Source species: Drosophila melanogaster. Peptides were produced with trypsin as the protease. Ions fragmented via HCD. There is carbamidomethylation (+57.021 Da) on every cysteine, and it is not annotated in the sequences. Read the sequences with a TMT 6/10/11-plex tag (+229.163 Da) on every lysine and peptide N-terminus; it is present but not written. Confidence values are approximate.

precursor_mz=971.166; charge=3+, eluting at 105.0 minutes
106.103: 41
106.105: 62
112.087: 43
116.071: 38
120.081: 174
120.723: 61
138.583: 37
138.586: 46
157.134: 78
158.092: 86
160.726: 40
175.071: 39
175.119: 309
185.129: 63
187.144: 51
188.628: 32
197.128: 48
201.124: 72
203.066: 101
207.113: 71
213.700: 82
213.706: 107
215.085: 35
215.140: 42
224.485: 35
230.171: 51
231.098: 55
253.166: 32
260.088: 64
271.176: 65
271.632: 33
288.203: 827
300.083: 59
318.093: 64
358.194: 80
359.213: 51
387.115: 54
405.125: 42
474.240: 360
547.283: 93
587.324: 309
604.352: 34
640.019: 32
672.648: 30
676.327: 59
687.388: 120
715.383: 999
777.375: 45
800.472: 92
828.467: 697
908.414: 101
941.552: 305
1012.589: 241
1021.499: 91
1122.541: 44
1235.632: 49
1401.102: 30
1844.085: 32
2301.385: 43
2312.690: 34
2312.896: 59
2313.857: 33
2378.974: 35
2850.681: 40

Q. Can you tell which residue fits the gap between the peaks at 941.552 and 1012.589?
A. Observed 71.037, residue mass 71.037, matched to alanine (A).

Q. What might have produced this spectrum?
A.
1. EDLQLIAISDDSFLTLMTESGDLR | firm

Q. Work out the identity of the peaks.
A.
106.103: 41 ?
106.105: 62 ?
112.087: 43 R-NH3 immonium
116.071: 38 ?
120.081: 174 F immonium
120.723: 61 ?
138.583: 37 ?
138.586: 46 ?
157.134: 78 int(IA-CO)
158.092: 86 y1-NH3
160.726: 40 ?
175.071: 39 int(SD-CO)
175.119: 309 y1
185.129: 63 int(IA)
187.144: 51 int(LT-CO)
188.628: 32 ?
197.128: 48 int(LT-H2O)
201.124: 72 int(IS)
203.066: 101 int(SD)
207.113: 71 ?
213.700: 82 ?
213.706: 107 ?
215.085: 35 ?
215.140: 42 int(LT)
224.485: 35 ?
230.171: 51 tag ion
231.098: 55 int(TE)
253.166: 32 ?
260.088: 64 int(SGD)
271.176: 65 y2-NH3
271.632: 33 ?
288.203: 827 y2
300.083: 59 int(SDD-H2O)
318.093: 64 int(SDD)
358.194: 80 ?
359.213: 51 b1
387.115: 54 ?
405.125: 42 int(SDDS)
474.240: 360 b2
547.283: 93 y5
587.324: 309 b3
604.352: 34 ?
640.019: 32 ?
672.648: 30 ?
676.327: 59 y6
687.388: 120 a4
715.383: 999 b4
777.375: 45 y7
800.472: 92 a5
828.467: 697 b5
908.414: 101 y8
941.552: 305 b6
1012.589: 241 b7
1021.499: 91 y9
1122.541: 44 y10
1235.632: 49 y11
1401.102: 30 ?
1844.085: 32 ?
2301.385: 43 ?
2312.690: 34 ?
2312.896: 59 ?
2313.857: 33 ?
2378.974: 35 ?
2850.681: 40 ?